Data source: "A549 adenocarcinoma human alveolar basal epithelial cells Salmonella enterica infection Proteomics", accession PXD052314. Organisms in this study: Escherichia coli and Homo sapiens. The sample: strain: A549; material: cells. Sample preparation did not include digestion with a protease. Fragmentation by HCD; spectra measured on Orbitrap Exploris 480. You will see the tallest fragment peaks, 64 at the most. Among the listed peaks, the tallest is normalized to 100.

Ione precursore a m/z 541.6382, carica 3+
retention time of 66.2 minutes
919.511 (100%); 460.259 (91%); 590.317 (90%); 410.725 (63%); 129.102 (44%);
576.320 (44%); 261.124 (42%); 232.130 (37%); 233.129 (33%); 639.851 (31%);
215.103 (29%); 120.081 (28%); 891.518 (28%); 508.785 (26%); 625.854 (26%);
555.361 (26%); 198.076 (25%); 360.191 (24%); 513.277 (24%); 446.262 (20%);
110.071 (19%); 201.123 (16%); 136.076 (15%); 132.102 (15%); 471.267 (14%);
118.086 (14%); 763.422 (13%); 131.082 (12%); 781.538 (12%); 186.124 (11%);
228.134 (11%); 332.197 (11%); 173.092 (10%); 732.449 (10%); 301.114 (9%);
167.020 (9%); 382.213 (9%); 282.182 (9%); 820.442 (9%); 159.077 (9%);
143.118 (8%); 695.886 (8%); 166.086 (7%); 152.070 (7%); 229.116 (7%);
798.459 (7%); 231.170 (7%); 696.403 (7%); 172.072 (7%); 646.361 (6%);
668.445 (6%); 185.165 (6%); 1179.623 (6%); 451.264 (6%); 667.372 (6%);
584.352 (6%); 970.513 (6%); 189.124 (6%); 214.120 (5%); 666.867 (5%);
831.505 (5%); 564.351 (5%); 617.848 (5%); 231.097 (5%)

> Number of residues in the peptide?
It contains 15 residues.

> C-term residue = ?
V, valine.

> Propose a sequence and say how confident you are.
ARGIDIHGVPYVINV
P(correct): 0.99

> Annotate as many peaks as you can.
m/z 110.071: imm. H
m/z 118.086: y1
m/z 136.076: imm. Y
m/z 214.120: y2-H2O
m/z 215.103: y2-NH3
m/z 228.134: int. IN
m/z 232.130: y2
m/z 233.129: int. PY-CO
m/z 261.124: int. PY
m/z 360.191: int. VPY
m/z 382.213: b7(2+)
m/z 410.725: b8(2+)
m/z 460.259: b9(2+)
m/z 508.785: b10(2+)
m/z 513.277: b5
m/z 590.317: b11(2+)
m/z 639.851: b12(2+)
m/z 763.422: b7
m/z 820.442: b8
m/z 891.518: a9
m/z 919.511: b9
m/z 1179.623: b11

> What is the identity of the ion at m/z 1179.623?
Identity of m/z 1179.623: b11 - the first 11 residues (ARGIDIHGVPY), charge 1+.

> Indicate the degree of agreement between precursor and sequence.
m/z calculated: 541.6386. Resulting error: -0.8 ppm.

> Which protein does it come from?
ATP-dependent RNA helicase DDX1 (DDX1, Q92499, Homo sapiens), residues 576 to 590.

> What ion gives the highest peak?
The ion b9 accounts for m/z 919.511: the first 9 residues (ARGIDIHGV), charge 1+.